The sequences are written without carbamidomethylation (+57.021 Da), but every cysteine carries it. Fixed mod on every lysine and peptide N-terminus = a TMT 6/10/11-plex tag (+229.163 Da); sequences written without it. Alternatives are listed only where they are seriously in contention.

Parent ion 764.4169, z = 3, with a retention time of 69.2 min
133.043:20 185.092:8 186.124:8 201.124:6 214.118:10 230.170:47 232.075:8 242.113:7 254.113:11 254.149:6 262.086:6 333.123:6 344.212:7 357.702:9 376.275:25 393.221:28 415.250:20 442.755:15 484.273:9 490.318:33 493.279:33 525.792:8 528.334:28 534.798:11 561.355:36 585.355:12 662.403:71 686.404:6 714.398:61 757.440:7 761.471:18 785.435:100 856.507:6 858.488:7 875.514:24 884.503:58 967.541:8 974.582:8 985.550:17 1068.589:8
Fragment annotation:
785.44  b6
662.40  y4
714.40  b5
884.50  b7
230.17  intact tag
561.36  y3
490.32  y2
528.33  b3
376.28  y1
875.51  y6
133.04  imm. C(cam)
415.25  b2
761.47  y5
985.55  b8
585.36  b4
214.12  int(VN)
974.58  y7
1068.59  b9-H2O
186.12  int(VN-CO)
967.54  b8-H2O
232.08  int(CA)
757.44  a6
858.49  y6-NH3
344.21  b1
333.12  int(TCA)
686.40  a5
262.09  int(TC)
856.51  a7
201.12  int(VT)
Sequence: NAIGEAVTTCAVNVTANK
ID confidence: 0.99
Mass error: -3.0 ppm; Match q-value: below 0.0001; Source protein: Titin (sls, Q9I7U4); Order not shown by the fragments: T9-A11

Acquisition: The biological material was derived from Drosophila melanogaster. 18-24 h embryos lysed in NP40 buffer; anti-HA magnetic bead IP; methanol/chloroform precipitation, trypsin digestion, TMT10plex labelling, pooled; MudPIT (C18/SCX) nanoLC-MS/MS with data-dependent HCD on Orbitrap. The sample: material: embryos; time: 18-24 h after egg laying; extract: anti-HA immunoprecipitation; mixed conditions: BRWD3-HA IP and Oregon-R control IP, 3 replicates each. The peptides result from digestion with trypsin. MS/MS on Orbitrap Fusion, fragmentation by HCD.